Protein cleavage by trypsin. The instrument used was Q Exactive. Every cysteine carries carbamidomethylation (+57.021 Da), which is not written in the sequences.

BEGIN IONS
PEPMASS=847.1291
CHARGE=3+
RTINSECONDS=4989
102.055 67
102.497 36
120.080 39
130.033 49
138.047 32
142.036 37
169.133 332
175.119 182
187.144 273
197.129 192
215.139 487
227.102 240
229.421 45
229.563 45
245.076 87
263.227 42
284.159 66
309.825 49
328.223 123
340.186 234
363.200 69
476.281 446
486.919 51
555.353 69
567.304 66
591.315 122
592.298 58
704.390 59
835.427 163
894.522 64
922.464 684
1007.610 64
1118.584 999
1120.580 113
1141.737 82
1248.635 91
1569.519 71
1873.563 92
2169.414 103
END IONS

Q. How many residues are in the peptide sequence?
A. 23 residues.

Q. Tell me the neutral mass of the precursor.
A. Subtract 1.00728 from the m/z and multiply the result by 3: 2538.365 Da.

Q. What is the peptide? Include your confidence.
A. TLILNPELIVADEPVSMIDLSTR (prob. 90%) or TLILNPEIIVADEPVSMIDLSTR (prob. 10%)
These differ only by I and L, which have the same mass.

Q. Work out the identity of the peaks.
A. 102.055 = imm(E), 175.119 = y1+, 187.144 = a2+, 197.129 = b2-H2O+, 215.139 = b2+, 227.102 = int(PE), 245.076 = int(DE), 284.159 = int(PVS), 328.223 = b3+, 340.186 = int(PEL), 363.200 = y3+, 476.281 = y4+, 555.353 = b5+, 591.315 = y5+, 704.390 = y6+, 835.427 = y7+, 894.522 = b8+, 922.464 = y8+, 1007.610 = b9+, 1118.584 = y10+

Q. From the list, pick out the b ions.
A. b2, b3, b5, b8 and b9.

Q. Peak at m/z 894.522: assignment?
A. m/z 894.522 represents b8+, namely the first 8 residues (TLILNPEL), charge 1+.

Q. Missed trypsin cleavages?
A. No.